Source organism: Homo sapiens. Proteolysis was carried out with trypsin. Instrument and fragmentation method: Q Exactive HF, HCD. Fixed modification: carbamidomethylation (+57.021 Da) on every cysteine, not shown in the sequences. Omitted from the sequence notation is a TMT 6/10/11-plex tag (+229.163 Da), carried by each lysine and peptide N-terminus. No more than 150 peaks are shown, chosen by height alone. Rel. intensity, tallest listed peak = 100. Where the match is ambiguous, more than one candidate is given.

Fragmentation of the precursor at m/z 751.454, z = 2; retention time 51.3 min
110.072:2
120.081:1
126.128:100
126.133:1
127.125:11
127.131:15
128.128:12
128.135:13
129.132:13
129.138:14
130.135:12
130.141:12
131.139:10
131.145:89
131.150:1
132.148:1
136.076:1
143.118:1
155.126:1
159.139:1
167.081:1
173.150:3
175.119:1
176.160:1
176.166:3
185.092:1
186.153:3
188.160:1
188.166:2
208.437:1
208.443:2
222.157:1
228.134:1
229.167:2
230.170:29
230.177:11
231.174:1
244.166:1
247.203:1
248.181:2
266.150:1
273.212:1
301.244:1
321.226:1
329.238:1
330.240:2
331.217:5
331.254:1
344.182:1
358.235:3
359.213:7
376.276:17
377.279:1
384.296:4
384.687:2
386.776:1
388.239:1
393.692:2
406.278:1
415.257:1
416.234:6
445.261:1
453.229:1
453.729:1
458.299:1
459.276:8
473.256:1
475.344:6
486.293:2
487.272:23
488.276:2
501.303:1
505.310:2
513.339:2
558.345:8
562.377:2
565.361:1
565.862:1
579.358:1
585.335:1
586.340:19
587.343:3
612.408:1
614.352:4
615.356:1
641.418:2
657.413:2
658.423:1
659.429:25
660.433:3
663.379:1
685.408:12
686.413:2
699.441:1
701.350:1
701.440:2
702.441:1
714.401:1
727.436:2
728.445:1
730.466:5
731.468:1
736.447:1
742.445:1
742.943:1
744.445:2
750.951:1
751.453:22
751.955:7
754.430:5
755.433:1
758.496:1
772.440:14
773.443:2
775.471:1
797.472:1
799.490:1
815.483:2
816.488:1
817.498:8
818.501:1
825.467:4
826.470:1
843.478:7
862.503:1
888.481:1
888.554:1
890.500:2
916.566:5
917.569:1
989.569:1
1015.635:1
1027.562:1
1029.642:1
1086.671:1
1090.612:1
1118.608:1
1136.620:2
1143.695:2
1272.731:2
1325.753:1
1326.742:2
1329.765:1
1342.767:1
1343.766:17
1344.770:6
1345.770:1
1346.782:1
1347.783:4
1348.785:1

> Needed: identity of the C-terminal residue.
Lysine (K)

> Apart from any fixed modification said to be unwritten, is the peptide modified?
No reportable modification.

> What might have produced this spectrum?
EGAVVSAPSVK
Certainty: 99%
Close rivals: -

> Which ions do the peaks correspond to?
y1 +K: 376.276
y2 +V: 475.344
y3 +S: 562.377
y4 +P: 659.429
y5 +A: 730.466
y6 +S: 817.498
y7 +V: 916.566
y8 +V: 1015.635
y9 +A: 1086.671
y10 +G: 1143.695
b1 +E: 359.213
b2 +G: 416.234
b3 +A: 487.272
b4 +V: 586.340
b5 +V: 685.408
b6 +S: 772.440
b7 +A: 843.478
b9 +PS: 1027.562
y4-H2O: 641.418
y6-H2O: 799.490
b6-H2O: 754.430
b7-H2O: 825.467
a1: 331.217
a2: 388.239
a3: 459.276
a4: 558.345
a5: 657.413
a6: 744.445
a7: 815.483
precursor-H2O 2+: 742.445
precursor 2+: 751.453
internal-PS-H2O: 167.081
internal-PS: 185.092
internal-GAV: 228.134
cleaved tag: 230.170
reporter: 126.128
reporter: 126.133
reporter: 127.125
reporter: 127.131
reporter: 128.128
reporter: 128.135
reporter: 129.132
reporter: 129.138
reporter: 130.135
reporter: 130.141
reporter: 131.139
reporter: 131.145
reporter: 131.150
reporter 13C: 132.148
cleaved tag 13C: 231.174
y1 13C: 377.279
b3 13C: 488.276
b4 13C: 587.343
y4 13C: 660.433
b5 13C: 686.413
y5 13C: 731.468
precursor-H2O 2+ 13C: 742.943
precursor 2+ 13C: 751.955
b6-H2O 13C: 755.433
b6 13C: 773.443
a7 13C: 816.488
y6 13C: 818.501
b7-H2O 13C: 826.470
y7 13C: 917.569